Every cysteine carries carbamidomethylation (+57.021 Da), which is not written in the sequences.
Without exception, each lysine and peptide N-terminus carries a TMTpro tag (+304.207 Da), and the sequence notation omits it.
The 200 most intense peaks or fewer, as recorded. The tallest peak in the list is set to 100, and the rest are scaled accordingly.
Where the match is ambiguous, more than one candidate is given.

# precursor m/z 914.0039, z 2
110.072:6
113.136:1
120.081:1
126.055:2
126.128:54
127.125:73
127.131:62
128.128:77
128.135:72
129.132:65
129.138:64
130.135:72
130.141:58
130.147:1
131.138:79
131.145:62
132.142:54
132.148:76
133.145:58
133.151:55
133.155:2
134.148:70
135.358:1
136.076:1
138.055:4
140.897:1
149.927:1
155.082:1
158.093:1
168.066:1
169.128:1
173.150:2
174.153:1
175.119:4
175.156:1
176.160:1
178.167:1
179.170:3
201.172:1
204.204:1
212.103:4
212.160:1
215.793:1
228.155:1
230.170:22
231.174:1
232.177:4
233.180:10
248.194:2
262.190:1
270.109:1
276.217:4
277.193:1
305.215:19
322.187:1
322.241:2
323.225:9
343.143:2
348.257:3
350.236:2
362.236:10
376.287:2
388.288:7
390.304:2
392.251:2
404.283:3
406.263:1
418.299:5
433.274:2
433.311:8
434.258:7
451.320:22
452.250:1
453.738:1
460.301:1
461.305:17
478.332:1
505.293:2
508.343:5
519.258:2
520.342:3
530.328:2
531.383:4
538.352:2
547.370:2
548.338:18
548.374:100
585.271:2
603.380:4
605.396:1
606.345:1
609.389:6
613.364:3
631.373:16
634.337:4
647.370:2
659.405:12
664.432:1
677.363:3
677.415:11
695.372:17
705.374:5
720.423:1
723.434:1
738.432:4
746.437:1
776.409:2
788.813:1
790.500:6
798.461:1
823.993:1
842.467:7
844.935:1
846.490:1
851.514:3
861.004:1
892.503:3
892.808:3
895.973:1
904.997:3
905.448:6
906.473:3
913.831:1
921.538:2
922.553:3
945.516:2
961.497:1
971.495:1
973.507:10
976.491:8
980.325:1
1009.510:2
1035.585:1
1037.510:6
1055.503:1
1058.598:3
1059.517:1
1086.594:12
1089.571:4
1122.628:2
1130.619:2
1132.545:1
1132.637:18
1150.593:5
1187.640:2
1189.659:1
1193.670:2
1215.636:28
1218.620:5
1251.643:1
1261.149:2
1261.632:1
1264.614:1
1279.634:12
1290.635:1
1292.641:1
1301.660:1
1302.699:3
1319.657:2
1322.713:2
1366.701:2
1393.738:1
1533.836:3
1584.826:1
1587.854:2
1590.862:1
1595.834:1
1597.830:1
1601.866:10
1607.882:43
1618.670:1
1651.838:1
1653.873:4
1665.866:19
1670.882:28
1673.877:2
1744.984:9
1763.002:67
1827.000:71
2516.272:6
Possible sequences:
#1 EAEAAEALETGK, 90%
PTMs: only the fixed ones
Formula: C66[13C]14H133N15[15N]4O28
Monoisotopic mass: 1825.9919 Da
Precursor error: +0.8 ppm
Explained intensity: 63%
Cleavages seen: 11 of 11
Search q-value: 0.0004
Organism: Python bivittatus
Neutral mass: 1825.993 Da
Ions assigned: 131.138 reporter, 128.128 reporter, 132.148 reporter, 127.125 reporter, 130.135 reporter, 128.135 reporter, 1827.000 parent, 134.148 reporter, 129.132 reporter, 129.138 reporter, 131.145 reporter, 127.131 reporter, 130.141 reporter, 133.145 reporter, 133.151 reporter, 132.142 reporter, 126.128 reporter, 451.320 y1, 305.215 cleaved tag, 433.311 y1-H2O, 976.491 b7, 434.258 b1, 609.389 y3, 905.448 b6, 705.374 b4, 1218.620 b9, 508.343 y2, 634.337 b3, 738.432 y4, 1089.571 b8, 922.553 y6, 851.514 y5, 904.997 parent-H2O^2, 776.409 b5, 1122.628 y8, 505.293 b2, 1319.657 b10, 1193.670 y9, 1322.713 y10, 133.155 reporter, 406.263 a1, 130.147 reporter, 720.423 y4-H2O, 606.345 a3, 1301.660 b10-H2O, 1393.738 y11
Probable co-eluting peptide: GVSM[Oxidation]PNMLEPK (2+), giving 461.305 b2, 548.338 b3, 548.374 y2, 677.415 y3, 695.372 b4, 790.500 y4, 906.473 b6, 921.538 y5, 1035.585 y6, 1037.510 b7, 1132.637 y7, 1150.593 b8, 1279.634 b9, 1366.701 y9

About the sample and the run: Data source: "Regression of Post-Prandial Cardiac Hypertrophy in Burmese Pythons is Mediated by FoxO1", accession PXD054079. Sample species: Python bivittatus. Sample conditions: material: heart ventricle tissue; mixed: pooled feeding timepoints (TMT multiplex). Proteins were proteolysed with trypsin. What were the spectra measured on? Q Exactive HF-X. The peak lists were processed by MaxQuant, which moves fragments of known charge to their 1+ m/z.